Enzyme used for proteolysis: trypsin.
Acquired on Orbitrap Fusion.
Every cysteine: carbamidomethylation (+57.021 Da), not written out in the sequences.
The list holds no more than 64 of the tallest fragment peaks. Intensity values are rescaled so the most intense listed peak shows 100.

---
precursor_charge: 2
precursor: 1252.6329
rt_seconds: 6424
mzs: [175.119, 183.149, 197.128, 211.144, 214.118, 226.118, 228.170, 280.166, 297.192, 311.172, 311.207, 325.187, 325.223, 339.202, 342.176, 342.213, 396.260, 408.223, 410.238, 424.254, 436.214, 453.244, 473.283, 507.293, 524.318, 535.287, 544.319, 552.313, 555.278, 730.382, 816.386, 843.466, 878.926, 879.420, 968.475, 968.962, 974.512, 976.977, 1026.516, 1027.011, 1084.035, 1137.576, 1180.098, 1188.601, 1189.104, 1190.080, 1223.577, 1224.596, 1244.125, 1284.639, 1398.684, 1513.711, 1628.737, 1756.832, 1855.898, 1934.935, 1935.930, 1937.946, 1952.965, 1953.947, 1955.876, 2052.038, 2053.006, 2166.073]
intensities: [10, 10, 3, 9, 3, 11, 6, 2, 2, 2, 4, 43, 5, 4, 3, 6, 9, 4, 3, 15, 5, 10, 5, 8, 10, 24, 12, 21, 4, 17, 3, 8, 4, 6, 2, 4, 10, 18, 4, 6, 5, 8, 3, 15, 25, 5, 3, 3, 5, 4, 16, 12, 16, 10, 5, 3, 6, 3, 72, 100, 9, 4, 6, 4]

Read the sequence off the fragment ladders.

The neutral mass is 2503.251 Da for the 2+ precursor at m/z 1252.6329.

y ions read from the C-terminal end; the starting point is water plus a proton (19.018):
y1 175.119: +156.101 = R
y? 473.283: +298.164 = an unresolved gap
y? 544.319: +71.036 = A
y? 730.382: +186.063 = a gap that could be W, or A + D, or E + G
y? 843.466: +113.084 = L/I
y? 974.512: +131.046 = M
y? 1137.576: +163.064 = Y
y? 1284.639: +147.063 = F
y? 1398.684: +114.045 = N
y? 1513.711: +115.027 = D
y? 1628.737: +115.026 = D
y? 1756.832: +128.095 = K
y? 1855.898: +99.066 = V
y? 1952.965: +97.067 = P
y? 2052.038: +99.073 = V
y? 2166.073: +114.035 = N
End of the y ladder to MH+: 338.19 = an unresolved gap

Beginning at a proton (1.007), read the b ions from the N-terminus:
b? 226.118: +225.111 = a gap that could be P + Q
b? 339.202: +113.084 = L/I
b? 453.244: +114.042 = N
b? 552.313: +99.069 = V

So far the sequence reads <gap 225.111>LNVPVKDDNFYML<gap 186.063>A<gap 298.164>R, with masses in place of the unread parts. Mass does not tell L from I, so L stands for either.

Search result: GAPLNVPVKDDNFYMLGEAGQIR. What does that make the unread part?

GAP weighs 225.111, for the gap of 225.111.
GE weighs 186.064, for the gap of 186.063.
GQI weighs 298.164, for the gap of 298.164.
Its calculated mass is 2503.253 Da, and the precursor gives 2503.251.

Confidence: secure, 99%
Explained peaks: 175.119 [y_1]; 473.283 [y_4]; 544.319 [y_5]; 730.382 [y_7]; 843.466 [y_8]; 974.512 [y_9]; 1137.576 [y_10]; 1284.639 [y_11]; 1398.684 [y_12]; 1513.711 [y_13]; 1628.737 [y_14]; 1756.832 [y_15]; 878.926 [y_15²⁺]; 1855.898 [y_16]; 1952.965 [y_17]; 976.977 [y_17²⁺]; 2052.038 [y_18]; 1026.516 [y_18²⁺]; 2166.073 [y_19]; 1188.601 [y_21²⁺]; 226.118 [b_3]; 339.202 [b_4]; 453.244 [b_5]; 552.313 [b_6]; 1934.935 [y_17-H2O]; 1935.930 [y_17-NH3]; 968.475 [y_17-NH3²⁺]; 1180.098 [y_21-NH3²⁺]; 436.214 [b_5-NH3]; 535.287 [b_6-NH3]; 879.420 [b_16-NH3²⁺]; 311.207 [a_4]; 524.318 [a_6]; 1244.125 [p-NH3²⁺]; 183.149 [internal PL-CO]; 197.128 [internal VP]; 211.144 [internal PL]; 214.118 [internal NV]; 228.170 [internal VK]; 311.172 [internal NVP]; 325.187 [internal PLN]; 325.223 [internal PVK]; 410.238 [internal NVPV]; 424.254 [internal PLNV]; 555.278 [internal PVKDD]; 1027.011 [y_18²⁺ M+1]; 1189.104 [y_21²⁺ M+1]